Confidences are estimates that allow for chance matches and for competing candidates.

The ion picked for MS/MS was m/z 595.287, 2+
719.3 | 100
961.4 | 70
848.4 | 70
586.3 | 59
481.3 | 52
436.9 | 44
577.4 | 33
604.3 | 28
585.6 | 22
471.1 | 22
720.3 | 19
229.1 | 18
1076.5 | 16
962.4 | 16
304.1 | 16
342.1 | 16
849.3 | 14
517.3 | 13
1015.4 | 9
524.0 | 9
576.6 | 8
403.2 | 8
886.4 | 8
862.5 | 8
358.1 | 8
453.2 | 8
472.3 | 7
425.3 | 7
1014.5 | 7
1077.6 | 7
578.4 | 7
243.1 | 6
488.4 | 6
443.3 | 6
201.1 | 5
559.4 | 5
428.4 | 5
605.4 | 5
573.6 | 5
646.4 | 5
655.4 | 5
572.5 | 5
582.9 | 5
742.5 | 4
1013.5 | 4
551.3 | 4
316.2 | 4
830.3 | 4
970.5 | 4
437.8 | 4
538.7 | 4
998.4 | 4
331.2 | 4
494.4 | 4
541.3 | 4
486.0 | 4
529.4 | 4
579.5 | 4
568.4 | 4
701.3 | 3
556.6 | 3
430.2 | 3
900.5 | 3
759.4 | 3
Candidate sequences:
- IDLEDSNVER (prob. 99%)
Mods: none | Chemical formula: C48H80N14O21 | Monoisotopic mass: 1188.5622 Da | Matched intensity: 63% | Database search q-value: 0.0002 | From protein: GTP-binding protein (FQA18_18040, A0A558FYK3) | Position in protein: 171-180 | Residues whose order the peaks leave open: none
Peak annotations:
304.1: y2
403.2: y3
517.3: y4
604.3: y5
719.3: y6
848.4: y7
961.4: y8
481.3: y8++
1076.5: y9
538.7: y9++
229.1: b2
342.1: b3
471.1: b4
886.4: b8
1015.4: b9
701.3: y6-H2O
830.3: y7-H2O
453.2: b4-H2O
998.4: b9-NH3
201.1: a2
443.3: a4
472.3: b4 M+1
605.4: y5 M+1
720.3: y6 M+1
849.3: y7 M+1
962.4: y8 M+1
1077.6: y9 M+1

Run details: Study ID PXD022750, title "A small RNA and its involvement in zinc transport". Sample from Haloferax volcanii. Sample conditions: strain: H66; genotype: wild type; material: cells; extract: cytosolic fraction; medium: Hv-Ca medium with uracil; time: exponential phase (OD650 0.6-0.74). The protease here was trypsin. MS instrument: LTQ Orbitrap Velos | fragmentation: CID. Expect fragment mass errors of up to 0.5 m/z.